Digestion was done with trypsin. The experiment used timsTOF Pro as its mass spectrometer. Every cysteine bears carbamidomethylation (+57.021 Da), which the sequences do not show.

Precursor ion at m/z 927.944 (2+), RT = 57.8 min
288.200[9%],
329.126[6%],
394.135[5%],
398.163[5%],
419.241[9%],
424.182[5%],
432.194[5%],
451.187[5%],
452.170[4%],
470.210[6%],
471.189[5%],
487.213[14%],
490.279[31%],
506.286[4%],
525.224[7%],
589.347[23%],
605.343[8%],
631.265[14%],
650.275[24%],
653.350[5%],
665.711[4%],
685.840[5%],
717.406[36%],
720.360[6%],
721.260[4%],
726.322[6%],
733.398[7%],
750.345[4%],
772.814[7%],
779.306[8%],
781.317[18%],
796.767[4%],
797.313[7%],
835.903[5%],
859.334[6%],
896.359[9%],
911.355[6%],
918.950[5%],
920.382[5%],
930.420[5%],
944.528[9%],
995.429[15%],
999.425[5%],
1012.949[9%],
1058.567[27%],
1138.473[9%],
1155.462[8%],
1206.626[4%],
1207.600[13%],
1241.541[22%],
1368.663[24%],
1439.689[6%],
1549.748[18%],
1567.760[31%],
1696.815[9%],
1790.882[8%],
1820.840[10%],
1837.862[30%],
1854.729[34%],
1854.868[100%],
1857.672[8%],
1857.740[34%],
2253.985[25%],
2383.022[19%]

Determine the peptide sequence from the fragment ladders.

The precursor sits at m/z 927.944 with charge 2+, so the neutral mass is 1853.873 Da.

y series, read from the C-terminus, starting from water plus a proton (19.018):
y2 288.200: +269.182 = perhaps L/I + R (order unknown)
y3 419.241: +131.041 = M
y4 490.279: +71.038 = A
y5 589.347: +99.068 = V
y6 717.406: +128.059 = Q
y8 944.528: +227.122 = perhaps A + R, or L/I + N, or Q + V (order unknown)
y9 1058.567: +114.039 = N
y11 1368.663: +310.096 = perhaps M(+15.99) + Y (order unknown)
y12 1439.689: +71.026 = A
y13 1567.760: +128.071 = Q
y14 1696.815: +129.055 = E
From the final y ion to the full peptide (MH+): 158.07 = perhaps A + S, or G + T (order unknown)

From the N-terminus, the b series, with one proton (1.007) as its origin:
b ion 487.213: +486.206 = a gap (residues unknown)
b ion 650.275: +163.062 = Y
b ion 797.313: +147.038 = M(+15.99)
b ion 911.355: +114.042 = N
b ion 1138.473: +227.118 = perhaps L/I + N, or Q + V (order unknown)

Together the steps give (158.07 Da)EQAYM(+15.99)N(227.118 Da)QVAM(269.182 Da), with each open stretch written as its mass.

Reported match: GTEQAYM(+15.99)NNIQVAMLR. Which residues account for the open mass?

- GT: calculated 158.069, observed 158.07
- NI: calculated 227.127, observed 227.118
- LR: calculated 269.185, observed 269.182
Its calculated mass is 1853.876 Da, and the precursor gives 1853.873.

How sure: 99%
Fragment ions: 1854.87 precursor | 717.41 y6 | 490.28 y4 | 1567.76 y13 | 1058.57 y9 | 650.28 b6 | 1368.66 y11 | 589.35 y5 | 487.21 b5 | 944.53 y8 | 1696.82 y14 | 288.20 y2 | 419.24 y3 | 1138.47 b10 | 779.31 b7-H2O | 797.31 b7 | 1439.69 y12 | 720.36 y12^2 | 911.36 b8 | 918.95 precursor-H2O^2 | 398.16 b4-H2O